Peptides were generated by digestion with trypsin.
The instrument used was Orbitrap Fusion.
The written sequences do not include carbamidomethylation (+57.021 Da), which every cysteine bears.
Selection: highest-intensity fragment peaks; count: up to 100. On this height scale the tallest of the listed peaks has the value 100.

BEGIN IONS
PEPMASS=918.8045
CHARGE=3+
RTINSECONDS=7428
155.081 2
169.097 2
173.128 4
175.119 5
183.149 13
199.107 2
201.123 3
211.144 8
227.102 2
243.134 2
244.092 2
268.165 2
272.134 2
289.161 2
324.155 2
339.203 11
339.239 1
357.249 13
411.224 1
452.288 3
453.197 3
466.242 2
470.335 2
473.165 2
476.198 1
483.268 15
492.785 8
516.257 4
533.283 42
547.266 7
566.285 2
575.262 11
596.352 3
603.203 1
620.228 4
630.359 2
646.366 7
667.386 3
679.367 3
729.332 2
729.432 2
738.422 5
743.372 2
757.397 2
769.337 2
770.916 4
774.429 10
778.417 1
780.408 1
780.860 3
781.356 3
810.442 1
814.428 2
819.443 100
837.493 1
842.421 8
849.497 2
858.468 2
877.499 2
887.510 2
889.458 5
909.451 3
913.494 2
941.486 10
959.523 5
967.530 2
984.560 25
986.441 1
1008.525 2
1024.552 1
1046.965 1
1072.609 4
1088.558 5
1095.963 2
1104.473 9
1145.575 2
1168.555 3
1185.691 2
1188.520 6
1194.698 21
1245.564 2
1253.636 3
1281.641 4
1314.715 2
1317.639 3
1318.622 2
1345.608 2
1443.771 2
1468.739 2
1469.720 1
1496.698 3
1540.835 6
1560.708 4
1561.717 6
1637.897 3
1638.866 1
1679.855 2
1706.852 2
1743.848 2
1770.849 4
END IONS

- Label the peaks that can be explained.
  175.119 y1, 268.165 int. PGI, 272.134 b2, 289.161 y2, 339.203 int. PIQ, 452.288 int. LPIQ, 492.785 y8^2+, 516.257 y4-NH3, 533.283 y4, 547.266 a5, 575.262 b5, 646.366 y5, 729.332 b7, 757.397 y6-NH3, 774.429 y6, 778.417 b8-CH4SO, 780.860 b15^2+, 781.356 b15^2+ M+1, 814.428 a8, 842.421 b8, 887.510 y7, 913.494 a9, 941.486 b9, 967.530 y8-NH3, 984.560 y8, 1024.552 b10-CH4SO, 1088.558 b10, 1145.575 b11, 1194.698 y10, 1281.641 b24-H2O^2+, 1560.708 b15, 1561.717 b15 M+1, 1706.852 b17-CH4SO, 1770.849 b17

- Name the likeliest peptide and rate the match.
  RDGM(ox)VPGIVFGGDNEPLPIQIPFNR
Posterior probability: 99%
Other possibilities: none in contention

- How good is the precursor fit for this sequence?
  Compared with the calculated m/z (918.8059), the error amounts to -1.5 ppm.